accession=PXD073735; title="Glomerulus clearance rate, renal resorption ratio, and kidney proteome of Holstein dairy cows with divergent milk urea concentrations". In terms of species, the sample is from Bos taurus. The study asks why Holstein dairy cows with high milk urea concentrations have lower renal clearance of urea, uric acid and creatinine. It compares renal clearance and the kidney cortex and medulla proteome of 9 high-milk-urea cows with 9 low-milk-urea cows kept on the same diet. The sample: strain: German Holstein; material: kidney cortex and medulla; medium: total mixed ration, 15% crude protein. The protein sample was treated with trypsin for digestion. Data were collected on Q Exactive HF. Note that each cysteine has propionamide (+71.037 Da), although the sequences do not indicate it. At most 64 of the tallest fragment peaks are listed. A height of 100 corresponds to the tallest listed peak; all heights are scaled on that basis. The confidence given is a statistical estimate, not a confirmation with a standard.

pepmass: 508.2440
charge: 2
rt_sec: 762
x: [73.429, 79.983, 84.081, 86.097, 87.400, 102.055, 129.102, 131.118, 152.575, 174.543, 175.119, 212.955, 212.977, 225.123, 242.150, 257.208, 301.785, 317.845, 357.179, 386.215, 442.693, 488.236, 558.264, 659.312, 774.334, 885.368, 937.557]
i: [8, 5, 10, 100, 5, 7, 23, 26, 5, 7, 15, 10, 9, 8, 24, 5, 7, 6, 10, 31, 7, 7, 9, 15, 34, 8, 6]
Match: LQDTGDGPGR - 99%
Mods: none
Formula: C40H66N14O17
Explained intensity: 64%
Bond coverage: 5 of 9
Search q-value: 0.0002
From protein: Tensin 3 (TNS3, A0A3Q1MGZ2)
Position in protein: 978-987
Taxon: Bos taurus
Observed mass: 1014.473 Da
Peak annotations:
mz,ion
86.10,immonium L/I
175.12,y1
225.12,b2-17
242.15,b2
357.18,b3
386.22,y4
442.69,y9-18(2+)
558.26,y6
659.31,y7
774.33,y8
885.37,y9-17